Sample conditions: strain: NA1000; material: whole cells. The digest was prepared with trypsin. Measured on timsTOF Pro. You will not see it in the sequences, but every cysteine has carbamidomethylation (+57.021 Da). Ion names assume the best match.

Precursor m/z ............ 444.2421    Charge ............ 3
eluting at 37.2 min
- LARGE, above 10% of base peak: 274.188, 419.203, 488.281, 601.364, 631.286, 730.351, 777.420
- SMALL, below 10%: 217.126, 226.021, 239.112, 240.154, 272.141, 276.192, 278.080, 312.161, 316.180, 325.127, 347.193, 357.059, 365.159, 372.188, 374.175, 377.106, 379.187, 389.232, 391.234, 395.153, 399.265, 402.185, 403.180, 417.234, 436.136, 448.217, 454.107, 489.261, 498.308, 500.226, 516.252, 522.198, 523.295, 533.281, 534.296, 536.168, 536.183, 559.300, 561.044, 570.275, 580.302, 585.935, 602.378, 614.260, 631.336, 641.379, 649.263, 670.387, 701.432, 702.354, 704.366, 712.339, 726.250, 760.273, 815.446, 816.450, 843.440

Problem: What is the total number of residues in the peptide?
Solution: Residue count: 11.

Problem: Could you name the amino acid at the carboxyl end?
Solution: Arginine, written R.

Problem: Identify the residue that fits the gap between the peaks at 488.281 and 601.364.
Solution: The gap amounts to 113.083; the matching residue is leucine or isoleucine (L/I) at residue mass 113.084.

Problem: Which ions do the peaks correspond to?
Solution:
  274.19 y2
  372.19 y3-NH3
  402.19 b3-NH3
  419.20 b3
  488.28 y4
  516.25 b4
  601.36 y5
  614.26 b5-NH3
  631.29 b5
  702.35 a6
  712.34 b6-H2O
  730.35 b6
  815.45 y7
  843.44 b7

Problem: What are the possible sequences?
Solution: DRFPDVIVDVR (very strong, 99%)

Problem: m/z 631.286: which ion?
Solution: You are looking at b5 at m/z 631.286, which corresponds to the first 5 residues (DRFPD), charge 1+.

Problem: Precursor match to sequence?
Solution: We calculate m/z 444.2420, so the error is +0.3 ppm.